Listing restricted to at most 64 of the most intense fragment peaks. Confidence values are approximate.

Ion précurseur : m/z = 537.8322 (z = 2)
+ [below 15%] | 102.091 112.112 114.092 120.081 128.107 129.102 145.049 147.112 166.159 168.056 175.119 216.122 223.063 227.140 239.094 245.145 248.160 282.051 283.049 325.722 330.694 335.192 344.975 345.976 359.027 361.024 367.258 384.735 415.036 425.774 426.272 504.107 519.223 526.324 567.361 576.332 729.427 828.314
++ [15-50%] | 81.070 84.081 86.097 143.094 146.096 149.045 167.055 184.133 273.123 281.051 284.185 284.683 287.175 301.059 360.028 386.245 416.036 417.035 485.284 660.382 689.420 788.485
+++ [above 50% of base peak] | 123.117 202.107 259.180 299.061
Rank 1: (+26)-LFVLLQTSK
Estimated confidence: 60%
Precursor neutral mass: 1073.650 Da
Matched peaks:
84.081,immonium K-NH3
86.097,immonium L/I
112.112,a1
120.081,immonium F
129.102,y1-H2O
147.112,y1
259.180,a2
287.175,b2
335.192,y3
386.245,b3
576.332,y5
689.420,y6
788.485,y7

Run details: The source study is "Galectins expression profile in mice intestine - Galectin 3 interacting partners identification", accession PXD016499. Derived from Mus musculus. Experimental condition: strain: C57BL/6; material: jejunum enterocytes. Digestion enzyme: trypsin. Fragmentation was carried out by HCD.